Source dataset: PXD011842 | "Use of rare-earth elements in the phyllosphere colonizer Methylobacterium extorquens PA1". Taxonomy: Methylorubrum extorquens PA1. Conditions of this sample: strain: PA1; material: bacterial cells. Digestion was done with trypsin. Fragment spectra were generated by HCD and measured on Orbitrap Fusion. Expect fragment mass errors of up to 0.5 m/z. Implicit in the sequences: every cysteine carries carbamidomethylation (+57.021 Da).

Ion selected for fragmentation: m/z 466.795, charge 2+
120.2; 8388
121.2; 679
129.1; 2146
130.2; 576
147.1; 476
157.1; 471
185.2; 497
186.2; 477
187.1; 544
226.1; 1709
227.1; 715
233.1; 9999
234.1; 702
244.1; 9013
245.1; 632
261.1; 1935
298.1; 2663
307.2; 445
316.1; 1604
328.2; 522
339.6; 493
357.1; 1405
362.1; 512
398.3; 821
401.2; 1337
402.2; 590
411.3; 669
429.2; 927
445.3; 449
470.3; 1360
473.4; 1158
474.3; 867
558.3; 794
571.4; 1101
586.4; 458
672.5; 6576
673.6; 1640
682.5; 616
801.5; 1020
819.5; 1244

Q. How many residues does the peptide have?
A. The peptide is 8 residues long.

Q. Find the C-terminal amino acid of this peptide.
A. K, that is, lysine.

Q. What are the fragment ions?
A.
| m/z | ion |
|---|---|
| 147.1 | y1 |
| 244.1 | y2 |
| 357.1 | y3 |
| 470.3 | y4 |
| 571.4 | y5 |
| 672.5 | y6 |
| 819.5 | y7 |
| 261.1 | b2 |
| 362.1 | b3 |
| 129.1 | y1-H2O |
| 226.1 | y2-H2O |
| 801.5 | y7-H2O |
| 401.2 | y7-H2O 2+ |
| 445.3 | b4-H2O |
| 558.3 | b5-H2O |
| 233.1 | a2 |
| 120.2 | imm F |
| 673.6 | y6 iso1 |

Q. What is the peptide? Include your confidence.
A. LFTTLLPK (prob. 99%)